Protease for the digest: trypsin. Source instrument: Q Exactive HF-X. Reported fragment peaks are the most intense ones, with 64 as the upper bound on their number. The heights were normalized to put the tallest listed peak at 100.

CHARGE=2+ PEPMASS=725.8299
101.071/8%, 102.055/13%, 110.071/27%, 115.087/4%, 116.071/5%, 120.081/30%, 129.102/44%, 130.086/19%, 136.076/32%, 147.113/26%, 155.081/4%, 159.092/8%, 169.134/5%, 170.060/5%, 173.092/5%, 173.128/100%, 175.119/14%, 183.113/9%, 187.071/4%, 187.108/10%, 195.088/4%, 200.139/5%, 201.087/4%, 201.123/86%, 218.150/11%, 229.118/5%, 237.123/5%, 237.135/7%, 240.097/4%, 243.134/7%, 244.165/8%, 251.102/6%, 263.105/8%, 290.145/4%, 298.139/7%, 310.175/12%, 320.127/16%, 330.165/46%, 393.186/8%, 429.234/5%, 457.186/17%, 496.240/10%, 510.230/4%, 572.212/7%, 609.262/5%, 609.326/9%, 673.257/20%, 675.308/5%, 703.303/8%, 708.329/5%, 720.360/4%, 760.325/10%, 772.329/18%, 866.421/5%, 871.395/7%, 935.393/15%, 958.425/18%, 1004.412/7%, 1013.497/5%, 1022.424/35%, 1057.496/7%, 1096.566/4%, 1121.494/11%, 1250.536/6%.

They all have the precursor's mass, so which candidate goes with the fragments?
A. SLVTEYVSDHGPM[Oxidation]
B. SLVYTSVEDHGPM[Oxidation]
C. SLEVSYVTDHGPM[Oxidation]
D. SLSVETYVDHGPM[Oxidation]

Choice C (SLEVSYVTDHGPM[Oxidation]). The counts of b and y ions that match are 6 for A, 6 for B, 13 for C and 7 for D.

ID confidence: 99%
Marked peaks:
ion	m/z
immonium E	102.055
immonium H	110.071
immonium Y	136.076
int. GP	155.081
a2	173.128
b2-H2O	183.113
int. VS	187.108
int. HG	195.088
b2	201.123
int. EV	229.118
int. LE	243.134
int. SY	251.102
y2	263.105
y3	320.127
b3	330.165
y4-CH4SO	393.186
b4	429.234
y4	457.186
y5	572.212
y6-CH4SO	609.262
y6	673.257
y7-CH4SO	708.329
y7	772.329
y8-CH4SO	871.395
y8	935.393
y9-CH4SO	958.425
y9-H2O	1004.412
y9	1022.424
y10-CH4SO	1057.496
y10	1121.494
y11	1250.536